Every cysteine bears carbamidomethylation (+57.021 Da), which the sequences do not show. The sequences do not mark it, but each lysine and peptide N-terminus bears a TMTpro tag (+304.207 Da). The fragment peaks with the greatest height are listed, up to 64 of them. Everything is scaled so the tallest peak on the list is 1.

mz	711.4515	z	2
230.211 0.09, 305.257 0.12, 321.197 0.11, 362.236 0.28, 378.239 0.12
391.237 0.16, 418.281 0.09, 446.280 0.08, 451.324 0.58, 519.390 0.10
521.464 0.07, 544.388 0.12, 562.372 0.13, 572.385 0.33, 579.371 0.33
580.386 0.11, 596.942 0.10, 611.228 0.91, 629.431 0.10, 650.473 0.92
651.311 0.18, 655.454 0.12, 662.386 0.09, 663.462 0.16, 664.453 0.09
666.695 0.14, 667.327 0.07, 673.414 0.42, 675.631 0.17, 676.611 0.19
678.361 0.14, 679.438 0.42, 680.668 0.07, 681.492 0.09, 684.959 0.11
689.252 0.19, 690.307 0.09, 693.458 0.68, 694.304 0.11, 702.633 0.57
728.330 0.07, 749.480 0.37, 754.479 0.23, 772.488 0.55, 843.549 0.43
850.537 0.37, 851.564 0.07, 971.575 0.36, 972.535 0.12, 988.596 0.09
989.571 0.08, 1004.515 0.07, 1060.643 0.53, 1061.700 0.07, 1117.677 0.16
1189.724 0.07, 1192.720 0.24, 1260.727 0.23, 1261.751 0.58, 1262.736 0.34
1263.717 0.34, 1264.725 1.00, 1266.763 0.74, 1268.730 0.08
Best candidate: GPLTVAQK
ID confidence: firm, 99%
Mods: only the fixed ones
Monoisotopic mass: 1420.8899 Da
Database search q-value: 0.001
From protein: Exosome complex component 10 (EXOSC10, Q01780)
Residues: 672-679
Order taken from the database: P2-L3
Matched peaks: 362.236 -> b1, 451.324 -> y1, 544.388 -> a3, 562.372 -> y2-NH3, 572.385 -> b3, 579.371 -> y2, 673.414 -> b4, 749.480 -> y4, 754.479 -> b5-H2O, 772.488 -> b5, 843.549 -> b6, 850.537 -> y5, 971.575 -> b7, 1060.643 -> y7

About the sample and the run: The analysed material came from Homo sapiens. Experimental condition: strain: HEK293; material: streptavidin pulldown of cell lysate; extract: biotinylated proteins (BASU proximity labelling, streptavidin enrichment); mixed conditions: ZIKV sfRNA-BoxB or control RNA motif, Zika virus or mock infection. Proteins were proteolysed with trypsin. Spectra were recorded on Q Exactive HF using CID fragmentation.